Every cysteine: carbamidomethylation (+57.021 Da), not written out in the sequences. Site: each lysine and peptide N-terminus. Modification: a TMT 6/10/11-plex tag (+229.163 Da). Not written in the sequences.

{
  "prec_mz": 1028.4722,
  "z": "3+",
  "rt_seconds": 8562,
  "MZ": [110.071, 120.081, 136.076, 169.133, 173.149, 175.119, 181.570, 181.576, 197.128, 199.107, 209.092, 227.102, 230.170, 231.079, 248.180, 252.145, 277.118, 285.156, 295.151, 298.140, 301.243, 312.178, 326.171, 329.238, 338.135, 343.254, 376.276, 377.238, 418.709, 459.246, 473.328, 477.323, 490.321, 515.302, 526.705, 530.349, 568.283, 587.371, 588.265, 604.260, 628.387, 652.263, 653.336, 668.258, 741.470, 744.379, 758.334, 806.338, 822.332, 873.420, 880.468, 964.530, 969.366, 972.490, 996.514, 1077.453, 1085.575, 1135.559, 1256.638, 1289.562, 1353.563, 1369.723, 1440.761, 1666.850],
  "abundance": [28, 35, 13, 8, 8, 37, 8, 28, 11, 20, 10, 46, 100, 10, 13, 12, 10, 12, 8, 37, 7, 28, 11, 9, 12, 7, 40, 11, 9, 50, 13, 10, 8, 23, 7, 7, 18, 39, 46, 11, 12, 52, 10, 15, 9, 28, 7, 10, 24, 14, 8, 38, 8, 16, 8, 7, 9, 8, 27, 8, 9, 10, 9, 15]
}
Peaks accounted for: y1 +R 175.119, y2 +H 312.178, y3 +F 459.246, y6 +GLD 744.379, y7 +E 873.420, y8 +V 972.490, y9 +L 1085.575, y11 +GN 1256.638, y12 +L 1369.723, y13 +A 1440.761, y15 +PE 1666.850, b3 +M[+31.9898]CD 668.258, b5 +PG 822.332, b6 +M[+15.9949] 969.366, y2-NH3 295.151, b8-CH4SO 1077.453, b10-CH4SO 1353.563, int. LGN 285.156, int. PEA 298.140, immonium H 110.071, immonium F 120.081, cleaved tag 230.170
Sequences that fit: {"M[+31.9898]CDPGM[+15.9949]TAFEPEALGNLVEGLDFHR": "very likely, 85%", "something unlisted": "long shot, 15%"}
Chemical formula: C129[13C]4H204N33[15N]O44S3 | Precursor mass error: -2.9 ppm | Intensity explained: 45% | Cleavages seen: 14 of 24 | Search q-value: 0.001

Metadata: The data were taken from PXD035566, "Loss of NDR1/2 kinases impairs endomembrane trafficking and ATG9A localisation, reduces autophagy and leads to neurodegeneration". This one is from Mus musculus. Sample conditions: strain: C57BL/6J background; material: hippocampus; time: postnatal day 20; extract: total proteome (phospho-enrichment flow-through), high-pH reversed-phase fraction; tmt mix: 5 control and 5 Ndr1/2 double knockout hippocampi; fraction: high-pH fraction 4. Digestion enzyme: trypsin. Tandem mass spectra were obtained on Orbitrap Eclipse by means of HCD fragmentation.